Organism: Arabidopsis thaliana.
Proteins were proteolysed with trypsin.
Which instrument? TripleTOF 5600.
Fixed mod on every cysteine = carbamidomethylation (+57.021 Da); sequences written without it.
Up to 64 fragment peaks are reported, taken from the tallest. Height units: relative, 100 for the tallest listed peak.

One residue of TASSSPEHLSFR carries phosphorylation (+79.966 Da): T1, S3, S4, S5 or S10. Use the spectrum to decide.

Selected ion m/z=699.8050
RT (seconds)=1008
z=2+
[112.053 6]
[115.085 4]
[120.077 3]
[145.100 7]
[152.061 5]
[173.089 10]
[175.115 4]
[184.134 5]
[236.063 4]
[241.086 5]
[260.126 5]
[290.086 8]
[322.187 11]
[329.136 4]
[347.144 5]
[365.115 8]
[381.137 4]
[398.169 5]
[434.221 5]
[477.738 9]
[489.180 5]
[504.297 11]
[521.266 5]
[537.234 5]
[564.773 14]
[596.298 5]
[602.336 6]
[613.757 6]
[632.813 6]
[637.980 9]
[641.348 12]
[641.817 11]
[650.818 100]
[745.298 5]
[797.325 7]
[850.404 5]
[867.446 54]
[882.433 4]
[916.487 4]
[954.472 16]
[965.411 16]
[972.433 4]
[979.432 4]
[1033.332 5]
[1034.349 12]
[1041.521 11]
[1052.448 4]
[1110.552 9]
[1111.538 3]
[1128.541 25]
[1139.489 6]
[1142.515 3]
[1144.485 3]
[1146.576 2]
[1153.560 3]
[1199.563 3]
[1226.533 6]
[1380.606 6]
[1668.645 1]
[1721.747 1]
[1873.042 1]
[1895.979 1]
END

y(3) at 489.180, b(8) at 797.325 and y(7) at 965.411: consistent with S10, not with S5. ion(s): y(3) at 489.180, b(8) at 797.325 and y(7) at 965.411 | fits: S10 | does not fit: S4. b(8) at 797.325, y(7) at 965.411 and y(9) at 1139.489 can be explained by S10 but not by S3. The peptide is TASSSPEHLS[Phospho]FR; the site is S10.

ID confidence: 99%
Interpreted peaks: 175.115: y(1) | 322.187: y(2) | 489.180: y(3) | 965.411: y(7) | 1052.448: y(8) | 1139.489: y(9) | 1226.533: y(10) | 613.757: y(10) 2+ | 173.089: b(2) | 260.126: b(3) | 797.325: b(8) | 504.297: y(4)-H3PO4 | 641.348: y(5)-H3PO4 | 867.446: y(7)-H3PO4 | 434.221: y(7)-H3PO4 2+ | 954.472: y(8)-H3PO4 | 477.738: y(8)-H3PO4 2+ | 1041.521: y(9)-H3PO4 | 521.266: y(9)-H3PO4 2+ | 1128.541: y(10)-H3PO4 | 564.773: y(10)-H3PO4 2+ | 1199.563: y(11)-H3PO4 | 329.136: b(4)-H2O | 979.432: b(10)-H3PO4 | 650.818: p-H3PO4 2+ | 120.077: F immonium